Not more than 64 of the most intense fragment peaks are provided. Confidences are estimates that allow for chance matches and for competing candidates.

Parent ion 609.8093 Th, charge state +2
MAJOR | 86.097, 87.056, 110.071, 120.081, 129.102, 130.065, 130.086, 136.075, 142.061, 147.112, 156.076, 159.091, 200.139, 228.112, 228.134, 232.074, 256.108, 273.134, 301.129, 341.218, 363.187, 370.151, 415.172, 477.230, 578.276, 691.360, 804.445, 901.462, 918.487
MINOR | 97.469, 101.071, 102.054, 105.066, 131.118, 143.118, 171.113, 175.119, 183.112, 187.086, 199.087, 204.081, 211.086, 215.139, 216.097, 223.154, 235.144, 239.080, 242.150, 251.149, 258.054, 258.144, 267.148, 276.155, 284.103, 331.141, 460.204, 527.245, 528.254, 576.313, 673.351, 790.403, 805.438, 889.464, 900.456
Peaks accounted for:
- y(1) +K, 147.112
- y(2) +E, 276.155
- y(3) +S, 363.187
- y(4) +N, 477.230
- y(5) +T, 578.276
- y(6) +L, 691.360
- y(7) +I, 804.445
- y(8) +N, 918.487
- b(2) +(+57.02)-GW, 301.129
- b(3) +N, 415.172
- b(4) +I, 528.254
- y(1)-H2O, 129.102
- y(1)-NH3, 130.086
- y(2)-H2O, 258.144
- y(4)-NH3, 460.204
- y(6)-H2O, 673.351
- y(8)-NH3, 901.462
- a(1), 87.056
- a(2), 273.134
- int. NI-CO, 200.139
- int. LT, 215.139
- int. TN, 216.097
- int. NI, 228.134
- int. NIL, 341.218
- immonium L/I, 86.097
- immonium E, 102.054
- immonium W, 159.091
Proposed peptide: (+57.02)-GWNILTNSEK
ID confidence: 0.65
Runners-up: n/a
Measured neutral mass: 1217.604 Da

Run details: The origin of the sample is Mus musculus. The protein sample was treated with trypsin for digestion. The measurements used Q Exactive Plus as the mass spectrometer and HCD for fragmentation.